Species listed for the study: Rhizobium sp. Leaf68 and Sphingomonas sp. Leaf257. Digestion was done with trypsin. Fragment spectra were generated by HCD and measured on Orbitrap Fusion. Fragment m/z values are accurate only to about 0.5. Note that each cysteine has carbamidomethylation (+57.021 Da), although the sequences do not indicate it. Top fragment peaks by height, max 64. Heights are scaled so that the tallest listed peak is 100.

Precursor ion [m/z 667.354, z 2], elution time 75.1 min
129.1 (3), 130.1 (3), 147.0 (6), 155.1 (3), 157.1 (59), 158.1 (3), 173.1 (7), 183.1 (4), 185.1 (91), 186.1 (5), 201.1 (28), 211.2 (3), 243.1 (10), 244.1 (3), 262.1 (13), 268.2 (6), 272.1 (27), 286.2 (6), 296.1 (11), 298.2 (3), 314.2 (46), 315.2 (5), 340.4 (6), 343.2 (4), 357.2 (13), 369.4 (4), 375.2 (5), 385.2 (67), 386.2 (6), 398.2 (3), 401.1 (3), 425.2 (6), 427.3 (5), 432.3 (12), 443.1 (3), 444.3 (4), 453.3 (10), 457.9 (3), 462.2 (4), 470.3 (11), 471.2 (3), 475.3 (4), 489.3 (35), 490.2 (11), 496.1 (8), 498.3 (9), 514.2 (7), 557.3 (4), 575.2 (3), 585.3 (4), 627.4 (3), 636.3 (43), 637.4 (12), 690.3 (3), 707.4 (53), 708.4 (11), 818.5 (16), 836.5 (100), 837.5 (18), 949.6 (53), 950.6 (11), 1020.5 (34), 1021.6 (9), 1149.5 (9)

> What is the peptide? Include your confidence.
LAEAIEAFGGLDK
Probability correct: 99%

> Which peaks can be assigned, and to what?
129.1 y1-H2O; 147.0 y1; 157.1 a2; 185.1 b2; 262.1 y2; 286.2 a3; 296.1 b3-H2O; 314.2 b3; 357.2 a4 or y3-H2O; 375.2 y3; 385.2 b4; 386.2 b4 13C; 432.3 y4; 470.3 a5; 475.3 y9++; 489.3 y5; 490.2 y5 13C; 498.3 b5; 575.2 y11++; 627.4 b6; 636.3 y6; 637.4 y6 13C; 690.3 y7-NH3; 707.4 y7; 708.4 y7 13C; 818.5 y8-H2O; 836.5 y8; 837.5 y8 13C; 949.6 y9; 950.6 y9 13C; 1020.5 y10; 1021.6 y10 13C; 1149.5 y11

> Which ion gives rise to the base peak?
m/z 836.5 is identified as y8, representing the last 8 residues (EAFGGLDK), charge 1+.

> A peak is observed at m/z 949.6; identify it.
m/z 949.6 is labelled y9, which refers to the last 9 residues (IEAFGGLDK), charge 1+.